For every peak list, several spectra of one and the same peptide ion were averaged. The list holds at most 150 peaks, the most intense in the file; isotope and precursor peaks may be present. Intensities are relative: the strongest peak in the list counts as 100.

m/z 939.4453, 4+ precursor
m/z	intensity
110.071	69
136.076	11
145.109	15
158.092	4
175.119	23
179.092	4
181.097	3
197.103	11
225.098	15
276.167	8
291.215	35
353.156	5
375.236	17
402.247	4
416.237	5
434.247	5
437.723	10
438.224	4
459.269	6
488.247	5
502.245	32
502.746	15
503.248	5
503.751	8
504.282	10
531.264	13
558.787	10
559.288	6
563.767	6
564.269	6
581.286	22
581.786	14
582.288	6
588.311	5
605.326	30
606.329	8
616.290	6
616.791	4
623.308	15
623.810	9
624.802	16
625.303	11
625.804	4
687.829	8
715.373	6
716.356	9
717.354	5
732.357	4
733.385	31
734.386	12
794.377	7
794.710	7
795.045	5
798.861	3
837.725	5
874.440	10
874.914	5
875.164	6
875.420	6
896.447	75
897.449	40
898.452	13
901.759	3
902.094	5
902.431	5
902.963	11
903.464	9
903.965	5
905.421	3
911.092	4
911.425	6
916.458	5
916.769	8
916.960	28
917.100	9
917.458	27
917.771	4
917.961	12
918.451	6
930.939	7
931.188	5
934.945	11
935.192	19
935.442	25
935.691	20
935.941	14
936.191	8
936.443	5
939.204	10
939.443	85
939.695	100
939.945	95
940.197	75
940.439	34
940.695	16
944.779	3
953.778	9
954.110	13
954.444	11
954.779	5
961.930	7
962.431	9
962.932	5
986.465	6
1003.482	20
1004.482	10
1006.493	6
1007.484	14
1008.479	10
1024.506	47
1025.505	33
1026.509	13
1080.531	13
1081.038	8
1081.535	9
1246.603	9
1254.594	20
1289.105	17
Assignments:
y(1) +R: 175.12
y(2) +T: 276.17
y(3) +V: 375.24
y(4) +E: 504.28
y(5) +T: 605.33
y(6) +Q: 733.39
y(7) +Y: 896.45
y(8) +Q: 1024.51
y(9)++ +H: 581.29
y(10)++ +S: 624.80
y(16)++: 961.93
y(17)+++ +K[iTRAQ4plex]: 732.36
y(19)+++ +GE: 794.38
b(2) +[iTRAQ4plex]-DR: 416.24
b(3) +D: 531.26
b(6) +TLE: 874.44
b(6)++: 437.72
b(7) +E: 1003.48
b(7)++: 502.25
b(8)++ +I: 558.79
b(9)++ +E: 623.31
b(10)++ +E: 687.83
b(13)++ +GEK[iTRAQ4plex]: 916.96
b(16)++ +PTE: 1080.53
b(21)+++: 911.09
b(22)+++ +Q: 953.78
y(1)-NH3: 158.09
y(6)-H2O: 715.37
y(8)-H2O: 1006.49
y(8)-NH3: 1007.48
y(10)-NH3++: 616.29
parent-H2O++++: 934.95
parent-NH3++++: 935.19
parent++++: 939.44
int SH-CO: 197.10
int SH: 225.10
int SHQ: 353.16
int EK[iTRAQ4plex]: 402.25
int GEK[iTRAQ4plex]: 459.27
int EGEK[iTRAQ4plex]: 588.31
imm(H): 110.07
imm(Y): 136.08
tag ion: 145.11
b(6)++ M+1: 438.22
b(7)++ M+1: 502.75
b(7)++ M+2: 503.25
b(8)++ M+1: 559.29
y(9)++ M+1: 581.79
y(9)++ M+2: 582.29
y(5) M+1: 606.33
y(10)-NH3++ M+1: 616.79
b(9)++ M+1: 623.81
y(10)++ M+1: 625.30
y(10)++ M+2: 625.80
y(6) M+1: 734.39
y(19)+++ M+1: 794.71
y(19)+++ M+2: 795.05
y(7) M+1: 897.45
y(7) M+2: 898.45
b(21)+++ M+1: 911.43
b(13)++ M+1: 917.46
b(13)++ M+2: 917.96
b(13)++ M+3: 918.45
parent-NH3++++ M+1: 935.44
parent-NH3++++ M+2: 935.69
parent-NH3++++ M+3: 935.94
parent++++ M+1: 939.70
parent++++ M+2: 939.95
parent++++ M+3: 940.20
b(22)+++ M+1: 954.11
b(22)+++ M+2: 954.44
b(22)+++ M+3: 954.78
y(16)++ M+1: 962.43
y(16)++ M+2: 962.93
b(7) M+1: 1004.48
y(8)-NH3 M+1: 1008.48
y(8) M+1: 1025.51
y(8) M+2: 1026.51
b(16)++ M+1: 1081.04
b(16)++ M+2: 1081.54
Suggested sequence: [iTRAQ4plex]-DRDTLEEIEEGEK[iTRAQ4plex]PTESMESHQYQTEVTR
Chance of being right: 0.99
Chemical formula: C150[13C]6H248N42[15N]2O61S | Theoretical neutral mass: 3753.7519 Da | Share of listed intensity explained: 82% | Backbone bonds with an ion: 20 of 28 | Order taken from the database: D1-R2, T4-E6, G11-E12, P14-E16, S17-E19

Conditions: The sample was prepared from Plasmodium falciparum. Peptide fragmentation: HCD.